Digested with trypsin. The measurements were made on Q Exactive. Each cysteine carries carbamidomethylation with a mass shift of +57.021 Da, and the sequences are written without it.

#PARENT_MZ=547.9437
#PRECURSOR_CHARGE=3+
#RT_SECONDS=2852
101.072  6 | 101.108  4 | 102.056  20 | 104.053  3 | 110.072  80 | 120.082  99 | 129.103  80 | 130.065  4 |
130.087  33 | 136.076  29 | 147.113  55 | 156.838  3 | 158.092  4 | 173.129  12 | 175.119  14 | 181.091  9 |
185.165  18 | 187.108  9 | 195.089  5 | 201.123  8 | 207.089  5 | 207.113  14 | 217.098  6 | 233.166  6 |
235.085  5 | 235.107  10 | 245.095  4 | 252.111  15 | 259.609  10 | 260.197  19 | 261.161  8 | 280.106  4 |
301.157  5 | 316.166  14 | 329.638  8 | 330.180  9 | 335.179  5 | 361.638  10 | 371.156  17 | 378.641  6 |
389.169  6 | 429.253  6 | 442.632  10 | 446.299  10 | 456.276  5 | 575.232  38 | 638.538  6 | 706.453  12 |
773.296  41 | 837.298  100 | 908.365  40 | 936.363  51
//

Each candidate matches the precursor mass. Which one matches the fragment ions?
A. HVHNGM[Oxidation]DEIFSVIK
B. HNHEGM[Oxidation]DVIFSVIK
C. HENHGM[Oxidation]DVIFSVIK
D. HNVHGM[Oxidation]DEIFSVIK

B, namely HNHEGM[Oxidation]DVIFSVIK.

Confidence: confident
Ions assigned:
mz,ion
147.113,y1
260.197,y2
446.299,y4
706.453,y6
252.111,b2
389.169,b3
195.089,b3^2
259.609,b4^2
575.232,b5
361.638,b6^2
837.298,b7
936.363,b8
129.103,y1-H2O
130.087,y1-NH3
235.085,b2-NH3
371.156,b3-H2O
773.296,b7-CH4SO
908.365,a8
187.108,SV internal
207.113,FS-CO internal
217.098,FS-H2O internal
233.166,IF-CO internal
235.107,FS internal
261.161,IF internal
101.108,imm K
102.056,imm E
104.053,imm M
110.072,imm H
120.082,imm F